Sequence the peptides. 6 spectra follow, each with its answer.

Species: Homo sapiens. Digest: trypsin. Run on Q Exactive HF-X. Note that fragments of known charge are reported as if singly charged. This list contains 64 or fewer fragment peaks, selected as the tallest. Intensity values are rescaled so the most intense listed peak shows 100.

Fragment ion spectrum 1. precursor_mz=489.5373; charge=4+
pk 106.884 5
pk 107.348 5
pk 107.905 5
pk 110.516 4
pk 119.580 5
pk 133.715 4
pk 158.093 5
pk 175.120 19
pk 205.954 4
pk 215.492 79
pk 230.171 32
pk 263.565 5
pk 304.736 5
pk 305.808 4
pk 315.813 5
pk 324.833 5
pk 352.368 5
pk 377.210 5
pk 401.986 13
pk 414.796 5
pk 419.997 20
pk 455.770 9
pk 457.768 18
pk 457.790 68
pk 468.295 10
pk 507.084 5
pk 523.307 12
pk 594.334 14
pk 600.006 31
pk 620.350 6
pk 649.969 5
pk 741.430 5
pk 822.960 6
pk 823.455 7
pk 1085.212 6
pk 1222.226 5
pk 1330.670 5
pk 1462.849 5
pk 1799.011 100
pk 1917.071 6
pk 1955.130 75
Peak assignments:
175.120 → y1 +R
455.770 → y5++
523.307 → b5++
468.295 → b6+++ +K[TMT6plex]
158.093 → y1-NH3
1955.130 → precursor
230.171 → intact tag
Proposed sequence: [TMT6plex]-SQQK[TMT6plex]DK[TMT6plex]QSYR (90%)

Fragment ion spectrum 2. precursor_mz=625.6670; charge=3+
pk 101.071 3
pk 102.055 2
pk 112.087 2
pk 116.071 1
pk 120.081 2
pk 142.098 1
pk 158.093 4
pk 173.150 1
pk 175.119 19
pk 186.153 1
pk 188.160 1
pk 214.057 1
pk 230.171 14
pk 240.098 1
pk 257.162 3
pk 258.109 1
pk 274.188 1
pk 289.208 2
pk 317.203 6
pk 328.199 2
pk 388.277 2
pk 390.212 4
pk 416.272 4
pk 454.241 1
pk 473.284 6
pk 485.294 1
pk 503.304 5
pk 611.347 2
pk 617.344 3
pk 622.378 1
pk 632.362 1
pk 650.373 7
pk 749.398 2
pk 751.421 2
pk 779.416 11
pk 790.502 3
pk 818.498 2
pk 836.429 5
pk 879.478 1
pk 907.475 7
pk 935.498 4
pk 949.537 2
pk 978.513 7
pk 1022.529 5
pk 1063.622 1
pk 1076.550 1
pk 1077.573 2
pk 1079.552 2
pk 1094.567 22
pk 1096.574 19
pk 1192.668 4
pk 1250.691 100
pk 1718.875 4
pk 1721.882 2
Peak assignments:
175.119 → y1 +R
818.498 → b3 +[TMT6plex]-K[TMT6plex]C[Carbamidomethyl]A
949.537 → b4 +M
158.093 → y1-NH3
790.502 → a3
102.055 → Imm-E
112.087 → Imm-R-NH3
230.171 → intact tag
Proposed sequence: [TMT6plex]-K[TMT6plex]C[Carbamidomethyl]AMLEYTTGSR (90%)

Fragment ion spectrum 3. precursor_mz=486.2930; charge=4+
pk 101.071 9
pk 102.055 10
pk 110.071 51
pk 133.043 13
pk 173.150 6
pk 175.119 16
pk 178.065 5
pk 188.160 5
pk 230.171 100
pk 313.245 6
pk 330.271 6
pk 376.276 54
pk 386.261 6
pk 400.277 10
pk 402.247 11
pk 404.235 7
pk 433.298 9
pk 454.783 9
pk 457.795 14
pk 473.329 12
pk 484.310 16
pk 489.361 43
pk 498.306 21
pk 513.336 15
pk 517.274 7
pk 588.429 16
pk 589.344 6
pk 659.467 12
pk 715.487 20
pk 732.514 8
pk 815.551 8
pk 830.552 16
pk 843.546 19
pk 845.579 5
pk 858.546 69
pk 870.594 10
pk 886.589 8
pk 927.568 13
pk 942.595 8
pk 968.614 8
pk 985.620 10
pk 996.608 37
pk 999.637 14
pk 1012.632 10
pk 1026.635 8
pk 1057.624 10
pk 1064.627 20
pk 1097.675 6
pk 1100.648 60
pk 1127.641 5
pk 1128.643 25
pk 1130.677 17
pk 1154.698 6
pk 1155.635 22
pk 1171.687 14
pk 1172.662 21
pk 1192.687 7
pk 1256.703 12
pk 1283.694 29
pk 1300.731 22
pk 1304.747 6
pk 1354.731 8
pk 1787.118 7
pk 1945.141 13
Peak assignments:
376.276 → y1 +K[TMT6plex]
489.361 → y2 +L
588.429 → y3 +V
659.467 → y4 +A
404.235 → b2 +[TMT6plex]-SS
858.546 → b4 +PK[TMT6plex]
498.306 → b5++ +H
1155.635 → b6 +C[Carbamidomethyl]
1283.694 → b7 +Q
1354.731 → b8 +A
830.552 → a4
1127.641 → a6
101.071 → Imm-Q
110.071 → Imm-H
133.043 → Imm-C(cam)
230.171 → intact tag
Proposed sequence: [TMT6plex]-SSPK[TMT6plex]HC[Carbamidomethyl]QAVLK[TMT6plex] (99%)

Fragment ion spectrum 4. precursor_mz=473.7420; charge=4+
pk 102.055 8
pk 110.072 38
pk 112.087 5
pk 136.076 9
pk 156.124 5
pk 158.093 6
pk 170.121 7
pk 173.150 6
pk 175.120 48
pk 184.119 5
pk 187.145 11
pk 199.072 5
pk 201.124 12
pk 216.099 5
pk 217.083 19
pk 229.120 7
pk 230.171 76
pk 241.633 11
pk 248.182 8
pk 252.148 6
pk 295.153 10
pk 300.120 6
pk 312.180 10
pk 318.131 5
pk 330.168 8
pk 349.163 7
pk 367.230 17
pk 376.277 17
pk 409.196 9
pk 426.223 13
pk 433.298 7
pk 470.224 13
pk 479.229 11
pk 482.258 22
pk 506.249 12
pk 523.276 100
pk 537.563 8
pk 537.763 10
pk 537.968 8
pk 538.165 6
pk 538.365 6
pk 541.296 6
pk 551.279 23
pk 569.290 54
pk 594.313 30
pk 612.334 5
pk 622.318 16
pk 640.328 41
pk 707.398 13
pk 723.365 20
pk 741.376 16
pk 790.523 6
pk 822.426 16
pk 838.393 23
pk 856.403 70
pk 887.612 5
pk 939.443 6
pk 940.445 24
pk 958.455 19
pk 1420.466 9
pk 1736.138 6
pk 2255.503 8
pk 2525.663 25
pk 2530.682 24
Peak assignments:
175.120 → y1 +R
312.180 → y2 +H
426.223 → y3 +N
523.276 → y4 +P
594.313 → y5 +A
707.398 → y6 +I
822.426 → y7 +D
367.230 → b1 +[TMT6plex]-H
184.119 → b1++
482.258 → b2 +D
241.633 → b2++
569.290 → b3 +S
640.328 → b4 +A
741.376 → b5 +T
856.403 → b6 +D
479.229 → b7++ +T
158.093 → y1-NH3
295.153 → y2-NH3
409.196 → y3-NH3
506.249 → y4-NH3
551.279 → b3-H2O
622.318 → b4-H2O
723.365 → b5-H2O
838.393 → b6-H2O
939.443 → b7-H2O
470.224 → b7-H2O++
541.296 → a3
612.334 → a4
199.072 → internal-TD-H2O
201.124 → internal-ID-CO
217.083 → internal-TD
229.120 → internal-ID
300.120 → internal-TDT-H2O
318.131 → internal-TDT
330.168 → internal-DTI
349.163 → internal-PNH
110.072 → Imm-H
112.087 → Imm-R-NH3
230.171 → intact tag
Proposed sequence: [TMT6plex]-HDSATDTIDIAPNHR (99%)

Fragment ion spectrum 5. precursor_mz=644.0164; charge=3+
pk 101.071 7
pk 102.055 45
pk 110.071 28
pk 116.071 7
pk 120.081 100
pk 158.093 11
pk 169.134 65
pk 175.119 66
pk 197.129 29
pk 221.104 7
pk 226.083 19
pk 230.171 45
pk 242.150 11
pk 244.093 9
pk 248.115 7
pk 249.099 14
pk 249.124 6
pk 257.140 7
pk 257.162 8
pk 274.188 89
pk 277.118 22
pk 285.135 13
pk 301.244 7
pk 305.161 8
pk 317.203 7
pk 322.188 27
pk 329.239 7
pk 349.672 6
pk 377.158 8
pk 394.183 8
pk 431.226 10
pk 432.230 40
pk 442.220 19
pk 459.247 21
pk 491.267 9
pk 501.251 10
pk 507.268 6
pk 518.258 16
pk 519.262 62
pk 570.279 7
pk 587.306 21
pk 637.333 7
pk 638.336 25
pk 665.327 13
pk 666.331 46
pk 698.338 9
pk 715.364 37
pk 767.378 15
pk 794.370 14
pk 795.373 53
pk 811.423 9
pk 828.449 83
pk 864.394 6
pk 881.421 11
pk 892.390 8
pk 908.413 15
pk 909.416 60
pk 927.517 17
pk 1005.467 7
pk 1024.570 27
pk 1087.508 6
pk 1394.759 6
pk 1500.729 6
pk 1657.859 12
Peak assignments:
175.119 → y1 +R
274.188 → y2 +V
665.327 → y5 +EFD
329.239 → b1 +[TMT6plex]-V
1394.759 → b8
158.093 → y1-NH3
257.162 → y2-NH3
519.262 → y4-NH3
301.244 → a1
638.336 → precursor-NH3+++
102.055 → Imm-E
120.081 → Imm-F
230.171 → intact tag
Proposed sequence: [TMT6plex]-VFK[TMT6plex]EESSEFDVR (90%)

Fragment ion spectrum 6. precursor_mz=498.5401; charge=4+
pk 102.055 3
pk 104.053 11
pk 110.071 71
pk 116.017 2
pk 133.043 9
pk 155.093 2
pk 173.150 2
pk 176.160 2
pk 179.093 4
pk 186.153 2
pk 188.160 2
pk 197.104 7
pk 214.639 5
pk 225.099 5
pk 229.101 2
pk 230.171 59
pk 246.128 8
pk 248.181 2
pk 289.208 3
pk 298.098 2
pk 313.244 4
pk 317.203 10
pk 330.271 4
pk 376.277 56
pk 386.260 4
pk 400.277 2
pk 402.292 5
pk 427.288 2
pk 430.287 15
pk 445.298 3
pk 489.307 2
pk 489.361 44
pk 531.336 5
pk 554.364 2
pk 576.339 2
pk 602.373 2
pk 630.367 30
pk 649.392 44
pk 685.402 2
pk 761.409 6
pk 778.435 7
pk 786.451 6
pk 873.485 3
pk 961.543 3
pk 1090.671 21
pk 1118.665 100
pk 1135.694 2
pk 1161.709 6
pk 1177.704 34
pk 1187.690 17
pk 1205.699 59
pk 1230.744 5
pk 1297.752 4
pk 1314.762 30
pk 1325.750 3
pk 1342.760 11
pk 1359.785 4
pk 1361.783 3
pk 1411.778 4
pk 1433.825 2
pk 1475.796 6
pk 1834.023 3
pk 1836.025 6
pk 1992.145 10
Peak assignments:
376.277 → y1 +K[TMT6plex]
489.361 → y2 +L
649.392 → y3 +C[Carbamidomethyl]
786.451 → y4 +H
873.485 → y5 +S
1230.744 → y6 +K[TMT6plex]
1361.783 → y7 +M
317.203 → b1 +[TMT6plex]-S
430.287 → b2 +L
630.367 → b4 +EA
761.409 → b5 +M
1118.665 → b6 +K[TMT6plex]
1205.699 → b7 +S
1342.760 → b8 +H
1187.690 → b7-H2O
289.208 → a1
402.292 → a2
531.336 → a3
602.373 → a4
1090.671 → a6
1177.704 → a7
1314.762 → a8
197.104 → internal-SH-CO
225.099 → internal-SH
298.098 → internal-HC[Carbamidomethyl]
427.288 → internal-K[TMT6plex]S-H2O
445.298 → internal-K[TMT6plex]S
489.307 → internal-MK[TMT6plex]
576.339 → internal-MK[TMT6plex]S
102.055 → Imm-E
104.053 → Imm-M
110.071 → Imm-H
133.043 → Imm-C(cam)
230.171 → intact tag
Proposed sequence: [TMT6plex]-SLEAMK[TMT6plex]SHC[Carbamidomethyl]LK[TMT6plex] (99%)